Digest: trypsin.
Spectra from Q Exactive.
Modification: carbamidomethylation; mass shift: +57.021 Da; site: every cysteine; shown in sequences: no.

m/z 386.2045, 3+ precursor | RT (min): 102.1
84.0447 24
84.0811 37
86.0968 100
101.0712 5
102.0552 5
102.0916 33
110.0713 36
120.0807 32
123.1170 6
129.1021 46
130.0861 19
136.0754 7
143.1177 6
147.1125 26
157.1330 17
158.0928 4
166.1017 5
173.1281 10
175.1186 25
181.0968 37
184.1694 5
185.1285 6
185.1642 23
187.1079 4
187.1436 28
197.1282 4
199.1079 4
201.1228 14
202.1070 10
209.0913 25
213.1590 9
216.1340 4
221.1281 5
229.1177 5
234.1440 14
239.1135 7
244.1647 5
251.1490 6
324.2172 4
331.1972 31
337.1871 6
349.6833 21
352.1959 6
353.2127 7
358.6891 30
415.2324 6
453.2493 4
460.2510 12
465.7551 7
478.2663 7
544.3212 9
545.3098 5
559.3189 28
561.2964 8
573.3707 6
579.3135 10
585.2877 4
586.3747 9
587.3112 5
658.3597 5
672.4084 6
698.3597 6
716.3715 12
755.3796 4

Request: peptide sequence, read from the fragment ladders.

The neutral mass calculated from the precursor m/z 386.2045 and charge 3+ is 1155.592 Da.

y series from the C-terminal end, starting value H2O + H+ (19.018):
y1 147.1125: +128.0947 = K
y2 234.1440: +87.0315 = S
y3 331.1972: +97.0532 = P
y4 478.2663: +147.0691 = F
y5 579.3135: +101.0472 = T
y6 716.3715: +137.0580 = H
Subtract the last y ion from the whole peptide (MH+): 440.23 = a stretch of undetermined residues

Combined: [gap 440.23]HTFPSK. These steps give only the mass of each gap.

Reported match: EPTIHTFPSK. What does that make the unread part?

The gap of 440.23 is EPTI, calculated 440.227.
Calculated mass 1155.592 Da; observed 1155.592 Da.

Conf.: 99%
Labelled peaks:
imm(E-H2O) 84.0447
imm(K-NH3) 84.0811
imm(L/I) 86.0968
a1+ 102.0552
imm(H) 110.0713
imm(F) 120.0807
y1-H2O+ 129.1021
y1-NH3+ 130.0861
y1+ 147.1125
y3++ 166.1017
a2+ 199.1079
b2-H2O+ 209.0913
y2-H2O+ 216.1340
y2+ 234.1440
int(HT) 239.1135
int(IH) 251.1490
y3+ 331.1972
y6-H2O++ 349.6833
int(TIH) 352.1959
y6++ 358.6891
y7++ 415.2324
y4-H2O+ 460.2510
y8++ 465.7551
y4+ 478.2663
y5-H2O+ 561.2964
y5+ 579.3135
y6-H2O+ 698.3597
y6+ 716.3715